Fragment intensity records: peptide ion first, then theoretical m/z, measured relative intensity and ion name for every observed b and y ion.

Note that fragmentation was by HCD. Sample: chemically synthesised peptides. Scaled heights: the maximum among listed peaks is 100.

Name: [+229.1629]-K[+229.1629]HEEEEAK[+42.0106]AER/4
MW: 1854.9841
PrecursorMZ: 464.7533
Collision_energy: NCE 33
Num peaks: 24
175.1190 21 y1
188.1030 3 y3++
273.1557 15 y4++
285.1814 7 b3+++
294.2177 4 b1++
304.1616 21 y2
308.6743 7 y5++
328.1956 32 b4+++
362.7471 38 b2++
371.2098 31 b5+++
375.1987 100 y3
414.2240 18 b6+++
427.2684 30 b3++
437.9030 6 b7+++
491.7897 47 b4++
545.3042 57 y4
556.3110 66 b5++
587.4281 3 b1
616.3413 38 y5
620.8323 63 b6++
656.3509 40 b7++
741.4036 4 b8++
745.3839 12 y6
874.4265 4 y7

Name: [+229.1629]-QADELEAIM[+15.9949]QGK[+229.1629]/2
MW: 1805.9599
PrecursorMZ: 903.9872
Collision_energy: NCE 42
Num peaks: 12
358.2288 83 b1
376.2757 28 y1
429.2659 25 b2
433.2972 47 y2
544.2928 100 b3
561.3558 27 y3
673.3354 65 b4
708.3912 2 y4
786.4195 33 b5
915.4621 50 b6
986.4992 33 b7
1099.5833 8 b8

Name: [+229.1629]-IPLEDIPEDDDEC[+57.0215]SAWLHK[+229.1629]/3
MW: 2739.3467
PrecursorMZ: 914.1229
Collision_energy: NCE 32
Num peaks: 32
257.1710 27 y2++
313.7130 11 y3++
343.2543 86 b1
376.2757 62 y1
406.7527 14 y4++
442.2712 8 y5++
485.7872 5 y6++
513.3347 95 y2
553.3911 8 b3
565.8026 11 y7++
626.4187 51 y3
630.3239 5 y8++
682.4337 8 b4
687.8373 8 y9++
745.3508 5 y10++
797.4606 68 b5
802.8643 5 y11++
812.4980 32 y4
883.5352 19 y5
910.5447 100 b6
915.9119 27 y13++
970.5671 16 y6
972.4540 5 y14++
1130.5978 8 y7
1136.6400 8 b8
1199.5571 11 y18++
1251.6670 8 b9
1259.6404 5 y8
1366.6940 5 b10
1481.7209 5 b11
1610.7634 5 b12
1830.8167 5 y13

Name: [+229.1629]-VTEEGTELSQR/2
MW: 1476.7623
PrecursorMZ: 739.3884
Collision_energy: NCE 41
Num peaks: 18
175.1190 100 y1
303.1775 15 y2
329.2386 64 b1
390.2096 15 y3
430.2863 25 b2
503.2936 40 y4
559.3289 36 b3
632.3362 6 y5
688.3715 26 b4
733.3839 5 y6
745.3929 21 b5
790.4053 29 y7
846.4406 21 b6
919.4479 12 y8
975.4832 33 b7
1048.4906 5 y9
1088.5673 5 b8
1149.5382 12 y10

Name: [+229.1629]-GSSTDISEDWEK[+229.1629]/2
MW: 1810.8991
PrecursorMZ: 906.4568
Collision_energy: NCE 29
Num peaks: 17
374.2237 8 b2
376.2757 79 y1
461.2557 11 b3
505.3183 23 y2
677.3303 100 b5
691.3976 94 y3
790.4144 26 b6
806.4246 24 y4
877.4465 11 b7
935.4672 5 y5
1006.4890 14 b8
1022.4992 26 y6
1121.5160 74 b9
1135.5833 41 y7
1307.5953 7 b10
1351.6578 6 y9
1436.6379 16 b11

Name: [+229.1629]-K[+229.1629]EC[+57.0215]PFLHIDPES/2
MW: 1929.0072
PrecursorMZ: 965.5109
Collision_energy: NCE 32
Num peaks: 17
332.1452 9 y3
447.1722 4 y4
587.4281 4 b1
617.3569 57 b6++
685.8864 75 b7++
697.3151 7 y6
716.4707 6 b2
742.4284 15 b8++
799.9419 100 b9++
810.3992 2 y7
876.5013 5 b3
912.9896 5 b11++
1054.5204 1 y9
1120.6226 10 b5
1233.7065 18 b6
1370.7655 3 b7
1598.8765 1 b9